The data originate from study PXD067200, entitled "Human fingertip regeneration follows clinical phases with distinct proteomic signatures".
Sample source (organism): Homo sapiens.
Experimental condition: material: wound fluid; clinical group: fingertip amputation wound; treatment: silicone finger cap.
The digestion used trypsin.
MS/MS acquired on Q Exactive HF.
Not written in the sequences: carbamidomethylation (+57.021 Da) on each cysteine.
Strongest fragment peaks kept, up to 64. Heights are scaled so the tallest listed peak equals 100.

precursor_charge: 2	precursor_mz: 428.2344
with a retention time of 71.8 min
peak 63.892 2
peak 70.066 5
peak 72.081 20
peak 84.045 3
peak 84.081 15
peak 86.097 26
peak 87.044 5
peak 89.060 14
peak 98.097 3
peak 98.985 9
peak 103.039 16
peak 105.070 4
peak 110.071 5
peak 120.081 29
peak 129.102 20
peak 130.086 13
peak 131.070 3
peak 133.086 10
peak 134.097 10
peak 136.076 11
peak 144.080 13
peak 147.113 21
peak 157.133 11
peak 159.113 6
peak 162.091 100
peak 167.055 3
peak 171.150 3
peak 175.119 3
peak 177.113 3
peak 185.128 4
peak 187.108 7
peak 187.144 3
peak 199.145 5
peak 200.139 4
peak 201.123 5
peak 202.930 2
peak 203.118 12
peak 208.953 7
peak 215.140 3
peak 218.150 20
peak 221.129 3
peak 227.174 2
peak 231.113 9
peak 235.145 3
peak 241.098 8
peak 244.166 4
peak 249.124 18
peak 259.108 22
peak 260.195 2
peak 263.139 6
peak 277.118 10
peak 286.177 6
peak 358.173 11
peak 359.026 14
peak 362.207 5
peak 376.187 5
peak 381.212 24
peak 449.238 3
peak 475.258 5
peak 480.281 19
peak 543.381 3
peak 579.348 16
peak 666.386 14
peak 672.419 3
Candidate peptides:
  (ac)-FSVVYAK, probability 90%
Monoisotopic mass: 854.4538 Da; Bonds covered: 6 of 6; Species: Homo sapiens; Neutral mass: 854.454 Da; Order taken from the database: none
Interpreted peaks: 162.091 is a1, 120.081 is F immonium, 381.212 is y3, 259.108 is b2-H2O, 147.113 is y1, 129.102 is y1-H2O, 218.150 is y2, 72.081 is V immonium, 480.281 is y4, 249.124 is a2, 579.348 is y5, 84.081 is K-NH3 immonium, 666.386 is y6, 130.086 is y1-NH3, 136.076 is Y immonium, 358.173 is b3-H2O, 277.118 is b2, 187.108 is internal-SV, 286.177 is internal-SVV, 263.139 is internal-VY, 159.113 is internal-SV-CO, 201.123 is y2-NH3, 376.187 is b3, 199.145 is internal-VV, 475.258 is b4, 362.207 is internal-VVY, 200.139 is y2-H2O, 171.150 is internal-VV-CO, 449.238 is internal-SVVY, 235.145 is internal-VY-CO